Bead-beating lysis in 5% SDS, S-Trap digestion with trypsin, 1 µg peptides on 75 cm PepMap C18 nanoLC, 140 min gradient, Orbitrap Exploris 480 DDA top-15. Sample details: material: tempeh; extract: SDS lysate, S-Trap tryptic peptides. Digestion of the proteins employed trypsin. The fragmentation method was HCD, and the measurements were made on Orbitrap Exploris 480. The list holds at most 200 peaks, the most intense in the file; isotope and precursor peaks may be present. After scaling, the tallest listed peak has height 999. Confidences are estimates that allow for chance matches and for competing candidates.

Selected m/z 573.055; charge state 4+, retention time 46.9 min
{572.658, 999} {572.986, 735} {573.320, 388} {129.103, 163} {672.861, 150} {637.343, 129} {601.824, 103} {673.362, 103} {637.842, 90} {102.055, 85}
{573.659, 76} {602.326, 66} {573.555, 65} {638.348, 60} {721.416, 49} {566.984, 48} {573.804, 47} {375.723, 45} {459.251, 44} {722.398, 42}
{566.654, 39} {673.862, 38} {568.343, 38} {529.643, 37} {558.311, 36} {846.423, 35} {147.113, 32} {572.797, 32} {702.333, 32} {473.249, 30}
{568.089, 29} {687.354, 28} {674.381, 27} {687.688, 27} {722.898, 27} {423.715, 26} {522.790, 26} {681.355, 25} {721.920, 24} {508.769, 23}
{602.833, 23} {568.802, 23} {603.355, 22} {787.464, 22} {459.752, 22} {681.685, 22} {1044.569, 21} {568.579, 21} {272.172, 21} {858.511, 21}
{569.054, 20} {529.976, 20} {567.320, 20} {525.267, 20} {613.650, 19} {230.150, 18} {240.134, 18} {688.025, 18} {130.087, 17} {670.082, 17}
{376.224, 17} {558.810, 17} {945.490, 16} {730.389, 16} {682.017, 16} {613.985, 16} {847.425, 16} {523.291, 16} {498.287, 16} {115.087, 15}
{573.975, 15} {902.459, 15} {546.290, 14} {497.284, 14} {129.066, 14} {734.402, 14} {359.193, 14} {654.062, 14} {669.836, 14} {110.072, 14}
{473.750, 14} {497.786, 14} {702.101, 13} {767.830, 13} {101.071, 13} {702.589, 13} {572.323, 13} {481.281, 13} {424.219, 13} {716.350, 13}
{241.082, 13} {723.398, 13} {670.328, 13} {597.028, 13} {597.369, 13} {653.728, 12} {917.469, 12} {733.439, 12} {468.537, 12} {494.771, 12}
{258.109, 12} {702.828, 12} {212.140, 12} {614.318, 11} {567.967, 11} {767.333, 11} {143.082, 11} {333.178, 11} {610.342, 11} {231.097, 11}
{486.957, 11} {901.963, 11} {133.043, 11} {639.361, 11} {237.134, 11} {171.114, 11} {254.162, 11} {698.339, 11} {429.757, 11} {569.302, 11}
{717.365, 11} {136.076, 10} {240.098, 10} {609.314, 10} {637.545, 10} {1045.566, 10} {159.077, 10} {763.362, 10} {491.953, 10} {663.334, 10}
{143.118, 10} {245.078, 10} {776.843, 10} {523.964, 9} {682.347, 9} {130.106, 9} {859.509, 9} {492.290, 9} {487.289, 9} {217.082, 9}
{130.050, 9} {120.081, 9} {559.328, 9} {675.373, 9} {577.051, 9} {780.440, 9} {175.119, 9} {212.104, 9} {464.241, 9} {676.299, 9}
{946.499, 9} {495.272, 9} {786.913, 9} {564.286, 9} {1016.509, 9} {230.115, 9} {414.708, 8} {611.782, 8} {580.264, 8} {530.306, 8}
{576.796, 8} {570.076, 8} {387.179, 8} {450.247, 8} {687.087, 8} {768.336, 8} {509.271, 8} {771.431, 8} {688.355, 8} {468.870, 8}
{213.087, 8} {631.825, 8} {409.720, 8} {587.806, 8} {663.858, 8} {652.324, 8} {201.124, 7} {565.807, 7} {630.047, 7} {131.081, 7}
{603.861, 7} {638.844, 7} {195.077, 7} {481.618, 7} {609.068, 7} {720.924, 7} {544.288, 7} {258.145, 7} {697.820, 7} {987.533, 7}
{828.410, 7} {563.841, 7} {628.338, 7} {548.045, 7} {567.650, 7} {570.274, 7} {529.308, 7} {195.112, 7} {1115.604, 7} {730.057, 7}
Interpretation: TKEKTEEVAASAGEALKNVGEK
Posterior probability: 99%
Modified residues: none
Formula: C96H165N27O37
Explained intensity: 34%
Bonds covered: 18 of 21
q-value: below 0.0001
Order taken from the database: G13-E14, N18-V19, G20-E21
Assignments:
* 101.071 = AG-CO internal
* 102.055 = imm(E)
* 115.087 = AA-CO internal
* 129.066 = AG internal
* 129.103 = y1-H2O
* 130.087 = y1-NH3
* 130.106 = y1-H2O M+1
* 131.081 = AS-CO internal
* 143.082 = AA internal
* 143.118 = VA-CO internal
* 147.113 = y1
* 159.077 = AS internal
* 171.114 = VA internal
* 212.104 = AAS-H2O internal
* 212.140 = b2-H2O
* 213.087 = TE-H2O internal
* 230.115 = AAS internal
* 230.150 = b2
* 231.097 = TE internal
* 240.098 = AGE-H2O internal
* 258.109 = AGE internal
* 258.145 = y2-H2O
* 333.178 = y3
* 359.193 = b3
* 414.708 = b7-H2O++
* 423.715 = b7++
* 424.219 = b7++ M+1
* 429.757 = y8++
* 464.241 = b8-H2O++
* 473.249 = b8++
* 473.750 = b8++ M+1
* 487.289 = KEKT internal
* 508.769 = b9++
* 509.271 = b9++ M+1
* 522.790 = y10++
* 523.291 = y10++ M+1
* 544.288 = b10++
* 546.290 = y5
* 558.311 = y11++
* 558.810 = y11++ M+1
* 567.967 = y17+++
* 568.802 = parent-NH3++++
* 569.054 = parent-NH3++++ M+1
* 569.302 = parent-NH3++++ M+2
* 587.806 = b11++
* 601.824 = y12++
* 602.326 = y12++ M+1
* 628.338 = y13-H2O++
* 637.343 = y13++
* 637.842 = y13++ M+1
* 638.348 = y13++ M+2
* 638.844 = y13++ M+3
* 663.858 = y14-H2O++
* 672.861 = y14++
* 673.362 = y14++ M+1
* 673.862 = y14++ M+2
* 674.381 = y6
* 687.354 = y20+++
* 687.688 = y20+++ M+1
* 688.025 = y20+++ M+2
* 688.355 = y20+++ M+3
* 716.350 = b14++
* 722.398 = y15++
* 722.898 = y15++ M+1
* 723.398 = y15++ M+2
* 730.057 = y21+++
* 730.389 = y21+++ M+1
* 786.913 = y16++
* 787.464 = y7
* 828.410 = b7-H2O
* 846.423 = b7
* 847.425 = b7 M+1
* 858.511 = y8
* 859.509 = y8 M+1
* 901.963 = y18++
* 902.459 = y18++ M+1
* 945.490 = b8
* 946.499 = b8 M+1
* 1044.569 = y10
* 1045.566 = y10 M+1
* 1115.604 = y11